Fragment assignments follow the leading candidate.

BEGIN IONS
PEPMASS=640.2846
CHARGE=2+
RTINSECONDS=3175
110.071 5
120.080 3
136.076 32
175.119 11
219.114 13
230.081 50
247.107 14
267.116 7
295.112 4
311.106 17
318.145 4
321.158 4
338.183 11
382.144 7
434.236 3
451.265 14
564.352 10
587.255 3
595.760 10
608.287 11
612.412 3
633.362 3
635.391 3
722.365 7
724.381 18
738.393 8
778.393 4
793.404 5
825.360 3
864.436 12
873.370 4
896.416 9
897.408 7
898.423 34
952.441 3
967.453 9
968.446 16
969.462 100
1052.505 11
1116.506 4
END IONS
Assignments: 175.119 y1 +R, 338.183 y2 +Y, 451.265 y3 +L, 564.352 y4 +L, 724.381 y5 +C[Carbamidomethyl], 898.423 y6 +C[Propionamide], 969.462 y7 +A, 1116.506 y8 +M[Oxidation], 311.106 b2 +YM[Oxidation], 382.144 b3 +A, 321.158 y2-NH3, 434.236 y3-NH3, 952.441 y7-NH3, 1052.505 y8-CH4SO, 247.107 b2-CH4SO, 318.145 b3-CH4SO, 608.287 precursor-CH4SO++, 136.076 Y immonium
Suggested sequence: YM[Oxidation]AC[Propionamide]C[Carbamidomethyl]LLYR
Confidence in the match: 0.90
Alternative assignments: nothing close
Modified residues: oxidation on M2, propionamide on C4 and carbamidomethylation on C5 | Theoretical neutral mass: 1278.5559 Da | Matched intensity: 62% | Backbone bonds with an ion: 8 of 8

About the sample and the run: Species: Rattus norvegicus. Enzymatic digestion was performed using trypsin. Precursors were fragmented using HCD; instrument: Orbitrap Exploris 480.